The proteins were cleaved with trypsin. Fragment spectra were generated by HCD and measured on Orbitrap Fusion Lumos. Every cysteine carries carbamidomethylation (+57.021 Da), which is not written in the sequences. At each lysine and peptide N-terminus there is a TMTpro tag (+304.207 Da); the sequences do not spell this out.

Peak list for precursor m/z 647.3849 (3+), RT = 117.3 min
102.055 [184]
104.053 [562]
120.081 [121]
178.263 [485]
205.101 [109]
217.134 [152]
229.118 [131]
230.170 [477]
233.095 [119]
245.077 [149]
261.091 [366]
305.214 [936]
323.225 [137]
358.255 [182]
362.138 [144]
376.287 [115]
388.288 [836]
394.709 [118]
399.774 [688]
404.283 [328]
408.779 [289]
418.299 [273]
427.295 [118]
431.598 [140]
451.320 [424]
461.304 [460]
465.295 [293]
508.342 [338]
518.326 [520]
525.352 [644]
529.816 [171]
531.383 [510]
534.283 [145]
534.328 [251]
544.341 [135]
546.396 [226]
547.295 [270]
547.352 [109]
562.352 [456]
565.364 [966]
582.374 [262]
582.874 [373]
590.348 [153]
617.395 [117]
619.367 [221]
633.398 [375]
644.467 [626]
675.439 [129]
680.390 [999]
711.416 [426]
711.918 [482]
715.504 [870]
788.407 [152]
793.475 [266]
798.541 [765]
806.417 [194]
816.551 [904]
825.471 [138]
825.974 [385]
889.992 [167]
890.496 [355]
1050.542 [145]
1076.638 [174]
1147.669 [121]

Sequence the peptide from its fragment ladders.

Converting the precursor at m/z 647.3849 (3+) to neutral mass gives 1939.133 Da.

We read the y series from the C-terminus, starting from water plus a proton (19.018):
y1 451.320: +432.302 = K(+304.21)
y2 508.342: +57.022 = G
y3 565.364: +57.022 = G
y4 680.390: +115.026 = a mass that would fit D
y5 793.475: +113.085 = L/I
Remaining mass between the last y ion and MH+: 1146.67 = an open gap

b series | from N-terminus | start H+ (1.007):
b1 418.299: +417.292 = L/I with the terminal +304.21
b2 531.383: +113.084 = L/I
b3 644.467: +113.084 = L/I
b4 715.504: +71.037 = A
b5 816.551: +101.047 = T
b7 1076.638: +260.087 = a gap that fits E + M (order open)
b8 1147.669: +71.031 = A

These steps get as far as LLLAT[260.087 Da]AL[115.026 Da]GGK, leaving the gaps open. Mass does not tell L from I, so L stands for either.

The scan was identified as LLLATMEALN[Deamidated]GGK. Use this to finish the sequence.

260.087: ME, 260.083 by calculation
115.026: N[Deamidated], 115.027 by calculation
Its calculated mass is 1939.131 Da, and the precursor gives 1939.133.

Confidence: 99%
Fragment matches:
mz,ion
680.390,y4
565.364,y3
305.214,cleaved tag
816.551,b5
715.504,b4
798.541,b5-H2O
644.467,b3
104.053,imm(M)
531.383,b2
451.320,y1
508.342,y2
418.299,b1
793.475,y5
102.055,imm(E)
1076.638,b7
362.138,TME internal
1147.669,b8
547.352,y3-H2O